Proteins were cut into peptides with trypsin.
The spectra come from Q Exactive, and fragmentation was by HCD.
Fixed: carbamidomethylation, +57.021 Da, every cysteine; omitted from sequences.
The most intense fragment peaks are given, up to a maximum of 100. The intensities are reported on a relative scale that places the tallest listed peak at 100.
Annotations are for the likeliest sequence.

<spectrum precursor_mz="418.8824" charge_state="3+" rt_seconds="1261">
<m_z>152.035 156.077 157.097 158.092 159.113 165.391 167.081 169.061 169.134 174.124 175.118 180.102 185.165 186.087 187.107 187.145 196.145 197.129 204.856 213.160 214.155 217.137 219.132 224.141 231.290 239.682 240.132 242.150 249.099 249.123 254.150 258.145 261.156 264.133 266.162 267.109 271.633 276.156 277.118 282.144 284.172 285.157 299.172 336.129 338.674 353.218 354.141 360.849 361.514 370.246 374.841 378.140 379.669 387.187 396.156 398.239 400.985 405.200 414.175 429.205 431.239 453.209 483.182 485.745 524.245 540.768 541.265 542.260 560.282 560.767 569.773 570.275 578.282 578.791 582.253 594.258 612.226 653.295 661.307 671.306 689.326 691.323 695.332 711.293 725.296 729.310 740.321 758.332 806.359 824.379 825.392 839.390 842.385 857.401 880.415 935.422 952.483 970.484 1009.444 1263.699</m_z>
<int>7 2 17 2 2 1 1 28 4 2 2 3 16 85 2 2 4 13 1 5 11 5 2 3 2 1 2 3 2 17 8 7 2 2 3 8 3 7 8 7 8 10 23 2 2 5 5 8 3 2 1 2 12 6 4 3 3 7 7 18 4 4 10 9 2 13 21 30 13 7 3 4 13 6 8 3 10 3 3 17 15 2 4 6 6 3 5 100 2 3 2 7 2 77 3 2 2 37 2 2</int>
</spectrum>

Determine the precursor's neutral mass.
1253.625 Da, calculated as (m/z − 1.00728) × 3.

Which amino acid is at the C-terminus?
Lysine (K)

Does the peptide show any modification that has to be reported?
Negative.

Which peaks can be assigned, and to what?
{"157.097": "b2", "158.092": "internal GQ-28", "159.113": "internal VS-28", "185.165": "internal IV-28", "186.087": "internal GQ", "187.107": "internal VS", "213.160": "internal IV", "214.155": "internal QI-28", "242.150": "internal QI", "249.099": "internal EH-18", "258.145": "y2-18", "267.109": "internal EH", "271.633": "y4(2+)", "276.156": "y2", "285.157": "b3", "299.172": "internal GQI", "336.129": "internal SEH-18", "354.141": "internal SEH", "370.246": "a4", "379.669": "y6(2+)", "387.187": "y3-18", "398.239": "b4", "405.200": "y3", "429.205": "y7(2+)", "453.209": "internal VSEH", "483.182": "internal SEHE", "485.745": "y8(2+)", "524.245": "y4-18", "540.768": "y9-18(2+)", "541.265": "y9-17(2+)", "542.260": "y4", "569.773": "y10-17(2+)", "570.275": "y10-17(2+) 13C", "578.282": "y10(2+)", "653.295": "y5-18", "671.306": "y5", "740.321": "y6-18", "758.332": "y6", "839.390": "y7-18", "857.401": "y7", "952.483": "y8-18", "970.484": "y8"}

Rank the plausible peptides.
VGQIVSEHEEK, 99%

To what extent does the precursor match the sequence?
From the calculated m/z, 418.8823, an error of +0.2 ppm follows.

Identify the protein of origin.
3-dehydroquinate synthase homolog (aq_1922, O67751), residues 141 to 151.

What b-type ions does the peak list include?
b2, b3 and b4.

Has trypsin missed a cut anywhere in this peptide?
The peptide contains none.